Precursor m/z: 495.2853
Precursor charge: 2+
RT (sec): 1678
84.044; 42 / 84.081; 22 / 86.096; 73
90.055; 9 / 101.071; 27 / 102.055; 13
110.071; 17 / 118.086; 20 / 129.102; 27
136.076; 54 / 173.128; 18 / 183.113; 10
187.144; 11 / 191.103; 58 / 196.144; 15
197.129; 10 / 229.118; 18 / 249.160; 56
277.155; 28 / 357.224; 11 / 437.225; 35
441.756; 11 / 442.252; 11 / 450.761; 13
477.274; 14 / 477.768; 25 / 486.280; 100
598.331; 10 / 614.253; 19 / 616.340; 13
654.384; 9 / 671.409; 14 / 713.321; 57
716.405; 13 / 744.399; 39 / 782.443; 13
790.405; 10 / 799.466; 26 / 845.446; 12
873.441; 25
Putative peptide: KTELAKQTA - tentative; or QLKSTIQTA - doubtful
More than one peptide fits the precursor and some of the fragments.
Marked peaks (best match): {"y1": 90.055, "y2": 191.103, "b6": 671.409, "b7": 799.466, "b8^2": 450.761, "b6-NH3": 654.384, "b7-NH3": 782.443, "b8-H2O^2": 441.756, "b8-NH3^2": 442.252, "prec-H2O^2": 486.280, "imm(E-H2O)": 84.044, "imm(K-NH3)": 84.081, "imm(L/I)": 86.096, "imm(Q)": 101.071, "imm(E)": 102.055}

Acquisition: Material from Homo sapiens was analysed. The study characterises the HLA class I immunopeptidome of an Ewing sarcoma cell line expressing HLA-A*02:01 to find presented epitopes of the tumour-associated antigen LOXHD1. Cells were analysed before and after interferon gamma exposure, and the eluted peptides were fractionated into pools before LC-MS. Conditions of this sample: run type: fraction series; strain: SK-N-MC expressing HLA-A*02:01; material: cells; health: Ewing sarcoma; treatment: interferon gamma; dose: 100 IU/mL; time: 24 h; extract: HLA class I peptides (bb7.2 immunoprecipitation); fraction: 10. The workflow contained no protease digestion step. These are HCD spectra acquired on Orbitrap Fusion.